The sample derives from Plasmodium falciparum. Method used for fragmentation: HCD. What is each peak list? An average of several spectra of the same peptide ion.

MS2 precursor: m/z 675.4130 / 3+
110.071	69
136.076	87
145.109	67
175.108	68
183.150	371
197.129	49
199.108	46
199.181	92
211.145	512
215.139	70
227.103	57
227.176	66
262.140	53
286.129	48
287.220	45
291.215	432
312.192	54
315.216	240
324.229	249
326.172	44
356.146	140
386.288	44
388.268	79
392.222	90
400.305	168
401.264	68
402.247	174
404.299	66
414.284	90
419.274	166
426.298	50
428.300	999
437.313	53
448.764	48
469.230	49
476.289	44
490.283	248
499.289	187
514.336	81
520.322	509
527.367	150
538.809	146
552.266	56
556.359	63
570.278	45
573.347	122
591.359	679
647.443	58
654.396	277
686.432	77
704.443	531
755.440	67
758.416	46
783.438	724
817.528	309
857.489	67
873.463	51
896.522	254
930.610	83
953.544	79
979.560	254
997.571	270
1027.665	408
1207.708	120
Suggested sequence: [+144.1021]-GLLPEELTPLILATQK[+144.1021]
Estimated confidence: 0.99
PTMs: an iTRAQ 4-plex tag on the N-terminus and an iTRAQ 4-plex tag on K16
Intensity explained: 82%
Bond coverage: 13 of 15
Residues whose order the peaks leave open: G1-L2, P4-E5
Annotation: 145.109 -> cleaved tag; 183.150 -> LP-CO internal; 197.129 -> LT-H2O internal; 199.108 -> TP internal; 199.181 -> LL-CO internal; 211.145 -> LP internal; 215.139 -> LT internal; 227.103 -> PE internal; 227.176 -> LL internal; 287.220 -> a2; 291.215 -> y1; 312.192 -> LTP internal; 315.216 -> b2; 324.229 -> LLP internal; 356.146 -> PEE internal; 400.305 -> a3; 401.264 -> y2-H2O; 402.247 -> y2-NH3; 419.274 -> y2; 428.300 -> b3; 437.313 -> PLIL internal; 469.230 -> LPEE internal; 514.336 -> y8++; 520.322 -> y3; 570.278 -> PEELT internal; 573.347 -> y4-H2O; 591.359 -> y4; 654.396 -> b5; 686.432 -> y5-H2O; 704.443 -> y5; 755.440 -> a6; 783.438 -> b6; 817.528 -> y6; 896.522 -> b7; 930.610 -> y7; 979.560 -> b8-H2O; 997.571 -> b8; 1027.665 -> y8; 1207.708 -> b10